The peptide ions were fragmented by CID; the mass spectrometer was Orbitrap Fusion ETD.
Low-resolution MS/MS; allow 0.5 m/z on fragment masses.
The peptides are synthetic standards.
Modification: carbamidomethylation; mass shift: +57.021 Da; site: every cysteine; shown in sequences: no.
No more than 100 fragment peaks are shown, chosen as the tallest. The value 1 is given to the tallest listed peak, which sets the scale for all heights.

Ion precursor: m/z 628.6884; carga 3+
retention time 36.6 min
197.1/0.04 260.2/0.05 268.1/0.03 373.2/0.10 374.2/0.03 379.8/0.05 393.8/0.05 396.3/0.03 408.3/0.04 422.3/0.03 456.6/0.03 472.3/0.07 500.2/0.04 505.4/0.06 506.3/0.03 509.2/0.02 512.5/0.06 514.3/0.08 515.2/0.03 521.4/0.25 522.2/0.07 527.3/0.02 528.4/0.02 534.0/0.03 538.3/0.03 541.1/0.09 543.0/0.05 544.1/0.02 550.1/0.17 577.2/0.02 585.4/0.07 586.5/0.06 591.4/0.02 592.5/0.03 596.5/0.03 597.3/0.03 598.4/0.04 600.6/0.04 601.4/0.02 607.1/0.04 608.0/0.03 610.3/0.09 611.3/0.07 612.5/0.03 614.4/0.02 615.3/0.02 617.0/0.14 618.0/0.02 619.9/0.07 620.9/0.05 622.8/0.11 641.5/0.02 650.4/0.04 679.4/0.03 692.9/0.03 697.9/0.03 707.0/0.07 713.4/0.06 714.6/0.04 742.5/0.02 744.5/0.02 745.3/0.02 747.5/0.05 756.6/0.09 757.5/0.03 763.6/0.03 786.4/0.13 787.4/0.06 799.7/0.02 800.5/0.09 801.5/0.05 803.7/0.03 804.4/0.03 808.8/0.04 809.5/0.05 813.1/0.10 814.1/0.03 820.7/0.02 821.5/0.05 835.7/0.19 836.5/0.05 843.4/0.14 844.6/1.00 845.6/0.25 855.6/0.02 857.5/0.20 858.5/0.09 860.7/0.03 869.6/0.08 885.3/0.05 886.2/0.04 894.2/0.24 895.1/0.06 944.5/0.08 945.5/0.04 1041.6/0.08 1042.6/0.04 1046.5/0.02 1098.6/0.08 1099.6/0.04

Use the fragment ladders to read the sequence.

The precursor, m/z 628.6884 with charge state 3+, has neutral mass 1883.043 Da.

The y series goes from the C-terminus, and its starting value is water plus a proton (19.018):
y2 260.2: +241.2 = a gap (could be K/Q + L/I, in either order)
y3 373.2: +113.0 = L/I
y4 472.3: +99.1 = V
y5 585.4: +113.1 = L/I
y6 713.4: +128.0 = K/Q
y7 800.5: +87.1 = S
y8 857.5: +57.0 = G
y9 944.5: +87.0 = S
y10 1041.6: +97.1 = P
y11 1098.6: +57.0 = G
MH+ minus the last y ion: 785.5 = a gap, not read here

b series, reading in from the N-terminus, initial value a proton (1.007):
b2 197.1: +196.1 = a gap (could be P + V, in either order)
b3 268.1: +71.0 = A
b4 396.3: +128.2 = K/Q
b5 527.3: +131.0 = M
b7 786.4: +259.1 = a gap (could be C(+57.02) + V, or K/Q + M, in either order)
b8 843.4: +57.0 = G

Sequence with mass gaps: <196.1>A(K/Q)M<259.1>GPSGS(K/Q)LVL<241.2>. Any L could be I.

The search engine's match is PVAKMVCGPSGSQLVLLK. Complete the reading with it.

196.1 = PV (calculated 196.121)
259.1 = VC[+57.0215] (calculated 259.099)
241.2 = LK (calculated 241.179)
Calculated mass 1883.037 Da; observed 1883.043 Da.

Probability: 99%
Assignments: 197.1 -> b2 | 260.2 -> y2 | 268.1 -> b3 | 373.2 -> y3 | 374.2 -> y3+i | 396.3 -> b4 | 472.3 -> y4 | 509.2 -> b5-H2O | 514.3 -> b10^2 | 521.4 -> y10^2 | 527.3 -> b5 | 550.1 -> y11^2 | 585.4 -> y5 | 622.8 -> prec-H2O^3 | 713.4 -> y6 | 714.6 -> y6+i | 756.6 -> b15^2 | 786.4 -> b7 | 787.4 -> b7+i | 800.5 -> y7 | 801.5 -> y7+i | 813.1 -> b16^2 | 843.4 -> b8 | 844.6 -> y16^2 | 857.5 -> y8 | 858.5 -> y8+i | 894.2 -> y17^2 | 944.5 -> y9 | 945.5 -> y9+i | 1041.6 -> y10 | 1042.6 -> y10+i | 1098.6 -> y11 | 1099.6 -> y11+i